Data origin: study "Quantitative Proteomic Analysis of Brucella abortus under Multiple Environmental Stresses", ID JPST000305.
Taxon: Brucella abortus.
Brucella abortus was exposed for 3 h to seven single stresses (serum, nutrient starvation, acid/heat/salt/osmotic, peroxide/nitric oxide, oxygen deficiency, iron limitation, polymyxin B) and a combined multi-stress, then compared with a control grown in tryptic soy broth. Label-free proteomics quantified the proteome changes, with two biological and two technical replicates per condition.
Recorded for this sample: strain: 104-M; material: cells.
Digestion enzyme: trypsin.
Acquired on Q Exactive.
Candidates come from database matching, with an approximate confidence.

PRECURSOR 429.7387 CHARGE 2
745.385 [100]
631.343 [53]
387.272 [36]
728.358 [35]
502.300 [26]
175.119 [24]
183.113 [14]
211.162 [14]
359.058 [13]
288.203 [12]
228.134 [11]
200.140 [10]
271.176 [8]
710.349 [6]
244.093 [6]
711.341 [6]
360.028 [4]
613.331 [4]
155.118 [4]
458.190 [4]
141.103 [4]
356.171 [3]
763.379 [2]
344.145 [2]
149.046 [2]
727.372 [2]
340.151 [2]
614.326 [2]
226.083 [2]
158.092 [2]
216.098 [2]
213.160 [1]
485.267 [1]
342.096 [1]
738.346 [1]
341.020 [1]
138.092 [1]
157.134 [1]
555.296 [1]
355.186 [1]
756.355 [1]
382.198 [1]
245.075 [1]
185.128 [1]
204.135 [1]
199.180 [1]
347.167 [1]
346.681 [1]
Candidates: {"INEDVLR": 0.99}
Modified residues: none
Chemical formula: C36H63N11O13
Precursor error: +2.5 ppm
Matched intensity: 79%
Bonds covered: 6 of 6
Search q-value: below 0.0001
Source protein: Small ribosomal subunit protein bS6 (rpsF, Q57ER2)
Taxon: Brucella abortus
Measured neutral mass: 857.463 Da
Order not fixed by the main ion series: none
Annotation:
- y1, 175.119
- y2, 288.203
- y3, 387.272
- y4, 502.300
- y5, 631.343
- y6, 745.385
- b2, 228.134
- y1-NH3, 158.092
- y2-NH3, 271.176
- y5-H2O, 613.331
- y6-H2O, 727.372
- y6-NH3, 728.358
- b3-NH3, 340.151
- a2, 200.140
- int. VL, 213.160
- int. NE-CO, 216.098
- int. NE-H2O, 226.083
- int. NE, 244.093
- int. ED, 245.075
- int. EDV, 344.145
- int. NEDV, 458.190